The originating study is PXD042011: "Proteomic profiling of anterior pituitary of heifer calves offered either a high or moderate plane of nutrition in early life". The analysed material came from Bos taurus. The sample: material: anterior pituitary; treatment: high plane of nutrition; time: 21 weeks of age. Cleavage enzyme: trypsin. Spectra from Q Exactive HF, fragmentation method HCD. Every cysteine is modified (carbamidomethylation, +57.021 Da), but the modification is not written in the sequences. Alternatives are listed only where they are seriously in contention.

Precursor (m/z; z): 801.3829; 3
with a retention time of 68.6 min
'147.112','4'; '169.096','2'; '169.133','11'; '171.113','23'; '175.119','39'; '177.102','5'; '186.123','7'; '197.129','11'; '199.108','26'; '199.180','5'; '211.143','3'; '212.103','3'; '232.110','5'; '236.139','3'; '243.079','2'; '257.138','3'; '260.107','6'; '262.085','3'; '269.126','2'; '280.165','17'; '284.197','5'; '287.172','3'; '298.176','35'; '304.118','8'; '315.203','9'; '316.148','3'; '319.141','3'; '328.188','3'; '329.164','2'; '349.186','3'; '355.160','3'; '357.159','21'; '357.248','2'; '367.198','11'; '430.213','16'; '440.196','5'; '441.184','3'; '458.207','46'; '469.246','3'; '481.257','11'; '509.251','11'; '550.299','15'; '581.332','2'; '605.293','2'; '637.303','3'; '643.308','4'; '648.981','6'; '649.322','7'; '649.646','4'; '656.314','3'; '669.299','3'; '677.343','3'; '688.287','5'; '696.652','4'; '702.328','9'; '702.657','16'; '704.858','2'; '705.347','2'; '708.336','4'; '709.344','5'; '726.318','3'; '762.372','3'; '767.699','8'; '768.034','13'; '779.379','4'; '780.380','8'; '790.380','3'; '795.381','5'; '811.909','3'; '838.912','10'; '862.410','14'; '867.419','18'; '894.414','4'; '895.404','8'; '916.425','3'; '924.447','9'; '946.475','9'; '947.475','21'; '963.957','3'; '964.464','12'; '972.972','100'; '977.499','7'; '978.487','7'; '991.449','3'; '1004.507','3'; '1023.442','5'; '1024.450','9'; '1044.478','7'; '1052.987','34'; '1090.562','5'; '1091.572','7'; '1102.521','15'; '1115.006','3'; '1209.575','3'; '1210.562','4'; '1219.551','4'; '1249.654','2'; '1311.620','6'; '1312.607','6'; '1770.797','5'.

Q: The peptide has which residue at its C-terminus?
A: R, arginine.

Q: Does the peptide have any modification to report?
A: No.

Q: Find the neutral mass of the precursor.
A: The value is 2401.127 Da, the product of (m/z − 1.00728) and 3.

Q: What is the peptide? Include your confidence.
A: TPVCPNGPGNCQVSLRDLFDR
Confidence: 0.99

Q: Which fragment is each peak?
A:
internal PV-CO: 169.133
a2: 171.113
y1: 175.119
internal PV: 197.129
b2: 199.108
internal PN: 212.103
internal VC-CO: 232.110
internal VC: 260.107
internal PNG: 269.126
b3-H2O: 280.165
b3: 298.176
internal PVC: 357.159
a4: 430.213
b4-H2O: 440.196
b4: 458.207
y4: 550.299
b6: 669.299
y18+++: 702.328
y18+++ isotope: 702.657
y11++: 704.858
b7: 726.318
y20+++: 767.699
y20+++ isotope: 768.034
y13++: 790.380
parent-H2O+++: 795.381
y14++: 838.912
y15++: 867.419
y16++: 924.447
y17-H2O++: 963.957
y17-NH3++: 964.464
y17++: 972.972
y8-NH3: 1004.507
y18-NH3++: 1044.478
y18++: 1052.987
y19++: 1102.521